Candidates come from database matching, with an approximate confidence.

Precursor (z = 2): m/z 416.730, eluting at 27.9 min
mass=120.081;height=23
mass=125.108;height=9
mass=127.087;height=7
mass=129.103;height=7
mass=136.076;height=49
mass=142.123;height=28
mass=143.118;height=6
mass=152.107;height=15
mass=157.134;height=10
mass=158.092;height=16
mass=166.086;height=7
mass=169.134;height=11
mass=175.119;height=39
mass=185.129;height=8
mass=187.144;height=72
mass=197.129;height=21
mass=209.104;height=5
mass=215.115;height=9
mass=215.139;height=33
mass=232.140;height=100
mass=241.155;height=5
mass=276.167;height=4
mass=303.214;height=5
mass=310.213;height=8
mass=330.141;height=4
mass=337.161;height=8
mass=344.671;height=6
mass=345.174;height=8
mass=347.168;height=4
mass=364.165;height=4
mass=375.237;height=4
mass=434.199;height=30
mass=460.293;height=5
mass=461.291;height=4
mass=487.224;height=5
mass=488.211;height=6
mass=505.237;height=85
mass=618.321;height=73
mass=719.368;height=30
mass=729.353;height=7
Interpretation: LTIASDGR
Confidence: very strong
Lower-ranked matches: none
Monoisotopic mass: 831.4450 Da | Matched intensity: 71% | Backbone bonds with an ion: 7 of 7 | Protein match: Peptidase S9 prolyl oligopeptidase catalytic domain-containing protein (PTSG_09843, F2UNB1) | Order not fixed by the main ion series: none
Fragment annotation:
mass=120.081;height=23 (n/a)
mass=125.108;height=9 (n/a)
mass=127.087;height=7 (n/a)
mass=129.103;height=7 (n/a)
mass=136.076;height=49 (n/a)
mass=142.123;height=28 (n/a)
mass=143.118;height=6 (n/a)
mass=152.107;height=15 (n/a)
mass=157.134;height=10 (internal IA-CO)
mass=158.092;height=16 (y1-NH3)
mass=166.086;height=7 (n/a)
mass=169.134;height=11 (n/a)
mass=175.119;height=39 (y1)
mass=185.129;height=8 (internal IA)
mass=187.144;height=72 (a2)
mass=197.129;height=21 (b2-H2O)
mass=209.104;height=5 (n/a)
mass=215.115;height=9 (y2-NH3)
mass=215.139;height=33 (b2)
mass=232.140;height=100 (y2)
mass=241.155;height=5 (n/a)
mass=276.167;height=4 (n/a)
mass=303.214;height=5 (n/a)
mass=310.213;height=8 (b3-H2O)
mass=330.141;height=4 (y3-NH3)
mass=337.161;height=8 (n/a)
mass=344.671;height=6 (n/a)
mass=345.174;height=8 (n/a)
mass=347.168;height=4 (y3)
mass=364.165;height=4 (n/a)
mass=375.237;height=4 (n/a)
mass=434.199;height=30 (y4)
mass=460.293;height=5 (n/a)
mass=461.291;height=4 (n/a)
mass=487.224;height=5 (y5-H2O)
mass=488.211;height=6 (y5-NH3)
mass=505.237;height=85 (y5)
mass=618.321;height=73 (y6)
mass=719.368;height=30 (y7)
mass=729.353;height=7 (n/a)

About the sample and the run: The proteins were cleaved with trypsin.